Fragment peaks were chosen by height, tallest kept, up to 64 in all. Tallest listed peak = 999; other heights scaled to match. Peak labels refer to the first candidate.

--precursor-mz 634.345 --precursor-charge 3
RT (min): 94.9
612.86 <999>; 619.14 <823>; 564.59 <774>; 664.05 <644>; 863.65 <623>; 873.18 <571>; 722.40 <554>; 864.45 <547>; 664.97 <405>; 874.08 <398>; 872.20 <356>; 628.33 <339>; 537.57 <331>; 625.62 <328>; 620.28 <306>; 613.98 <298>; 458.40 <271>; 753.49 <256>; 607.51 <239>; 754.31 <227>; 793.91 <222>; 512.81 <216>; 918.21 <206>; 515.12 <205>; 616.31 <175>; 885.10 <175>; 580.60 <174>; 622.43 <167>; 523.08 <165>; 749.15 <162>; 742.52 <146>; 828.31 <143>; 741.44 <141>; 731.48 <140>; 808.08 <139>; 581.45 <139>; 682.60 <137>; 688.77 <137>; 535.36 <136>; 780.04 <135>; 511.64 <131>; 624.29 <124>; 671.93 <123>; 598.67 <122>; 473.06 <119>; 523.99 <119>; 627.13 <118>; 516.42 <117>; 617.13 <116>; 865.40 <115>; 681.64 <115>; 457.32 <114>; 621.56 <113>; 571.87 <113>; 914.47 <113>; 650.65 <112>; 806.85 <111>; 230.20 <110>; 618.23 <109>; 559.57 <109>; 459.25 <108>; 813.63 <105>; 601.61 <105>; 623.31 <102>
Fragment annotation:
  741.44 y6
  828.31 y7
  722.40 y10^2
  780.04 y11^2
  458.40 b2
  473.06 b4^2
  537.57 b5^2
  628.33 p-18^3
  459.25 b2 M+1
Sequence: [+229.1629]-LDK[+229.1629]EESPAPWDR (confidence 0.98)
Mods: a TMT 6/10/11-plex tag on the N-terminus and a TMT 6/10/11-plex tag on K3
Formula: C79[13C]8H135N19[15N]2O26
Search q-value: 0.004
Protein: Leukocyte immunoglobulin-like receptor subfamily B member 4 (LILRB4, Q8NHJ6)
Protein positions: 60-71
Species: Homo sapiens
Neutral mass: 1900.013 Da
Order taken from the database: K3-E4, P7-R12

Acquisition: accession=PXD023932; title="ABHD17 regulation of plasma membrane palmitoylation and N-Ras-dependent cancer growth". The sample was sourced from Homo sapiens. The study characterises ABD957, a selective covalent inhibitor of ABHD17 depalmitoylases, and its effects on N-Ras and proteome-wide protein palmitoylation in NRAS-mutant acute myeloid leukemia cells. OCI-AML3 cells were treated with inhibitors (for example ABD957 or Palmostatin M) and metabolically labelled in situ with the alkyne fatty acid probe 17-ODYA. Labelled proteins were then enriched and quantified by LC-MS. Sample conditions: strain: OCI-AML3; material: cells. enzyme=trypsin. Fragmented by CID. Expect fragment mass errors of up to 0.5 m/z.